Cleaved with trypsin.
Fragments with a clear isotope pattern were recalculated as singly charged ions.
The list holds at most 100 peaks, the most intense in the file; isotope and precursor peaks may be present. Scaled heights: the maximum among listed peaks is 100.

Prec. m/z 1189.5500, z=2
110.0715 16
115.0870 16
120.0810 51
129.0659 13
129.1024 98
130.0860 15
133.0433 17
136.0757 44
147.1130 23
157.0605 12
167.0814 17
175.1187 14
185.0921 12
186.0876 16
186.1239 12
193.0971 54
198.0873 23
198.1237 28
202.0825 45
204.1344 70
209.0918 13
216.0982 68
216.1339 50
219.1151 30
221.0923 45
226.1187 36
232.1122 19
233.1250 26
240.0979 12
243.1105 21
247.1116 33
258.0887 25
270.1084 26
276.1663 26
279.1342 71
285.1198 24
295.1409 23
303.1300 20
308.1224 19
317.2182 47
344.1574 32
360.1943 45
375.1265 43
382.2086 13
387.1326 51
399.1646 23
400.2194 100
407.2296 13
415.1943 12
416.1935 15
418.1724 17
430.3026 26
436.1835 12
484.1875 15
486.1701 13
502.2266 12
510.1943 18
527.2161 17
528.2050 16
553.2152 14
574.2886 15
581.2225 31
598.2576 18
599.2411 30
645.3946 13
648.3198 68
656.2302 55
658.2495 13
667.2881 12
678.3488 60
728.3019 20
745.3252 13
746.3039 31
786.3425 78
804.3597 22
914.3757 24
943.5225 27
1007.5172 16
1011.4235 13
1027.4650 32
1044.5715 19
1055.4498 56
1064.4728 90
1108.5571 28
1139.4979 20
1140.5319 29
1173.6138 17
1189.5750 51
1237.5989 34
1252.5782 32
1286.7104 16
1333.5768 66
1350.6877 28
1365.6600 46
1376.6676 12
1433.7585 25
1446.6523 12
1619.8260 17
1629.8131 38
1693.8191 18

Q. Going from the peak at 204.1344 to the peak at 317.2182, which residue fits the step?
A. The residue matching the gap of 113.0838 is leucine or isoleucine (L/I), residue mass 113.0841.

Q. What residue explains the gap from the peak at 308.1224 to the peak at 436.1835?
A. The residue matching the gap of 128.0611 is glutamine (Q), residue mass 128.0586.

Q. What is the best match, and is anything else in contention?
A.
#1 GYSQC(+57.02)VDAFIETSQM(+15.99)NTLLGK (near certain, 99%)

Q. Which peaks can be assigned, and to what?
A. 120.0810 (imm F) | 129.1024 (y1-H2O) | 130.0860 (y1-NH3) | 133.0433 (imm C(cam)) | 136.0757 (imm Y) | 147.1130 (y1) | 186.1239 (y2-H2O) | 193.0971 (a2) | 204.1344 (y2) | 221.0923 (b2) | 308.1224 (b3) | 317.2182 (y3) | 418.1724 (b4-H2O) | 430.3026 (y4) | 436.1835 (b4) | 645.3946 (y6) | 943.5225 (y9-CH4SO) | 1007.5172 (y9) | 1044.5715 (y10-CH4SO) | 1108.5571 (y10) | 1173.6138 (y11-CH4SO) | 1237.5989 (y11) | 1350.6877 (y12) | 1433.7585 (y13-CH4SO) | 1619.8260 (y15-CH4SO)

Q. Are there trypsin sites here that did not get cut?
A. The peptide contains none.